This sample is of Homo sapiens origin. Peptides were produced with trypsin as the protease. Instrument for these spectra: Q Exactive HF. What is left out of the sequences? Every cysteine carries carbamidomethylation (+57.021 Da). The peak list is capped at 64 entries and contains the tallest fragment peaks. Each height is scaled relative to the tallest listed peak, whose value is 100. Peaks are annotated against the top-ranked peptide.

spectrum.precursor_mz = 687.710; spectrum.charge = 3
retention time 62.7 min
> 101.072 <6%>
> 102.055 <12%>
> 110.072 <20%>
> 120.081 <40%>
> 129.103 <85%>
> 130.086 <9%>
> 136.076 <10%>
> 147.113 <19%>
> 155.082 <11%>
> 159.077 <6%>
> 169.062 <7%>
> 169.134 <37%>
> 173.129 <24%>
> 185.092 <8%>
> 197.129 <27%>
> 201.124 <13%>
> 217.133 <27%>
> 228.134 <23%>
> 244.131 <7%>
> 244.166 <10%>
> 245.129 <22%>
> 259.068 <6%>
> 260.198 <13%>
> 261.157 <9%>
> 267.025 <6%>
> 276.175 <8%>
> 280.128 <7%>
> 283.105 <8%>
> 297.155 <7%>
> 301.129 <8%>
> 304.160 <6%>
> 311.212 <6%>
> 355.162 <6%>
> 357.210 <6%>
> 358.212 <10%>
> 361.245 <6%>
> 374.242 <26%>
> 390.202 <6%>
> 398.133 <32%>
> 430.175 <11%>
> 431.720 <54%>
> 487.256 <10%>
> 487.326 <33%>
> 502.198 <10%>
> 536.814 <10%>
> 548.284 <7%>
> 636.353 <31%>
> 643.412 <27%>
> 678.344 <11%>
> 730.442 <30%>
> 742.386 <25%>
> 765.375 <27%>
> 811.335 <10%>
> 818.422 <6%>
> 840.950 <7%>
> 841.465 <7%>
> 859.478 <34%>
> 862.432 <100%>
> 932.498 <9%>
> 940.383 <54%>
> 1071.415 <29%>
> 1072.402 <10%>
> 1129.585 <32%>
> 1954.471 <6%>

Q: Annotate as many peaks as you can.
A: y1+ +K 147.113, y2+ +L 260.198, y3+ +T 361.245, y6+ +GME 678.344, y7+ +S 765.375, y8+ +P 862.432, y8++ 431.720, y11+ +PGI 1129.585, y16++ 859.478, b2+ +VP 197.129, y1-H2O+ 129.103, y1-NH3+ 130.086, a2+ 169.134, internal-PFL 358.212, internal-FLE 390.202, internal-PFLE 487.256, internal-PSGME 502.198, immonium E 102.055, immonium F 120.081

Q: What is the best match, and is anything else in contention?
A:
1) VPFLEFKAPGIPSGMETLK (confident)

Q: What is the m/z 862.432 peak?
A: The peak at m/z 862.432 comes from y8+, that is, the last 8 residues (PSGMETLK), charge 1+.